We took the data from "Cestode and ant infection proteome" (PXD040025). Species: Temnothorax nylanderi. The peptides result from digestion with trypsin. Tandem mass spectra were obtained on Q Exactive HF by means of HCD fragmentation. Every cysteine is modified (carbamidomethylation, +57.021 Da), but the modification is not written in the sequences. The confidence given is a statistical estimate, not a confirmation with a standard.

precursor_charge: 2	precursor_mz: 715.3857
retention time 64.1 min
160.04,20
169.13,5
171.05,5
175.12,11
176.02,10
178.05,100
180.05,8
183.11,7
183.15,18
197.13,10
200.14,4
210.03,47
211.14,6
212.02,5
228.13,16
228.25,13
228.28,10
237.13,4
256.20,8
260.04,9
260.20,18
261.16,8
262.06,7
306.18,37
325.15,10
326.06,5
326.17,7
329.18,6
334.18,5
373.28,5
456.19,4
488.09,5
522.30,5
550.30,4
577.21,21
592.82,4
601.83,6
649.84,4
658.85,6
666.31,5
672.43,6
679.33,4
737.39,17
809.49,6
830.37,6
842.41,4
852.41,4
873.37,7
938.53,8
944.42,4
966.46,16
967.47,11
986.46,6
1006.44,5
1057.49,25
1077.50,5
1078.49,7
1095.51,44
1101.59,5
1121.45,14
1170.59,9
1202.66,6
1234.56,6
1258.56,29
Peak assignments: y2 260.20; y3 373.28; y6 672.43; y7 809.49; y8 938.53; y9 1101.59; y10 1202.66; y10++ 601.83; y11++ 658.85; b2 228.13; b3 329.18; b7 873.37; b8 986.46; b9 1057.49; b10 1170.59; y10-H2O++ 592.82; y11-H2O++ 649.84; a2 200.14
What it could be:
- LNTYEHDIAIIK (prob. 0.99)
PTMs: none | Formula: C65H104N16O20 | Calculated monoisotopic mass: 1428.7613 Da | Precursor error: -3.1 ppm | Cleavages seen: 10 of 11 | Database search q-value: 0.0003 | Precursor neutral mass: 1428.757 Da